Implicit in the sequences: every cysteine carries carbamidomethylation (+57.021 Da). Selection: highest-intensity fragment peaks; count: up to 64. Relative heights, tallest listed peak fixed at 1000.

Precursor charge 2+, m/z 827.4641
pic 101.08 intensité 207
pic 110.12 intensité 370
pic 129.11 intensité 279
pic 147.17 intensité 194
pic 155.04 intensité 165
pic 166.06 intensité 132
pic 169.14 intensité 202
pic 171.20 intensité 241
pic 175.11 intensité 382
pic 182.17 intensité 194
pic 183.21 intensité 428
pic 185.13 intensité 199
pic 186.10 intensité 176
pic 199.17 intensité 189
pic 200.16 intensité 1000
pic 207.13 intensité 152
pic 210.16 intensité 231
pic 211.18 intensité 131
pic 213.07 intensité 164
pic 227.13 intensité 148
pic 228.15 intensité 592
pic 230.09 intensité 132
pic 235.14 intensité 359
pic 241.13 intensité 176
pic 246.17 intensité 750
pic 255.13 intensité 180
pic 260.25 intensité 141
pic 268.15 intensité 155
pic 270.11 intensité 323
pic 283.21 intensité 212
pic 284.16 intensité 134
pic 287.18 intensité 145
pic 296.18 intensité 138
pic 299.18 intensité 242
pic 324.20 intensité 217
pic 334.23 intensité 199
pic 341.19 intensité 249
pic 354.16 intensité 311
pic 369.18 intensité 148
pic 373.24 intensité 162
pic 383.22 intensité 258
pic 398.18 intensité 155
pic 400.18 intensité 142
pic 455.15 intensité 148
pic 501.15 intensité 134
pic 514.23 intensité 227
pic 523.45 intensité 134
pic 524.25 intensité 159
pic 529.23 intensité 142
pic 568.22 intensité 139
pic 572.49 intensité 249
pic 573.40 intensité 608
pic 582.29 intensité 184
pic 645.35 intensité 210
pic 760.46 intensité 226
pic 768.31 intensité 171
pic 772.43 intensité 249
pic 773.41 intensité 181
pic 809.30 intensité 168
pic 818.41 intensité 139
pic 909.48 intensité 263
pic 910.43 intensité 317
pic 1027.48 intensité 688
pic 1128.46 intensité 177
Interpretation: QVIGQTPAVDNSALIK [98%]
Theoretical neutral mass: 1652.9097 Da | Share of listed intensity explained: 33% | Neutral mass: 1652.914 Da
Fragment ions:
200.16 → a2
1027.48 → y10
228.15 → b2
129.11 → y1-H2O
341.19 → b3
210.16 → b2-H2O
514.23 → y5-NH3 or y10++
760.46 → y7
324.20 → b3-NH3
645.35 → y6
101.08 → a1
147.17 → y1
1128.46 → y11
373.24 → y3
398.18 → b4
260.25 → y2
818.41 → precursor-H2O++

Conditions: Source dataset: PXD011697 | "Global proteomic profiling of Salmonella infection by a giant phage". The sample is from Salmonella phage SPN3US. Sample conditions: material: cells; medium: M9CA medium with glucose. Proteins were proteolysed with trypsin. Recorded on Orbitrap Fusion Lumos. MS2 resolution: low (0.5 m/z tolerance).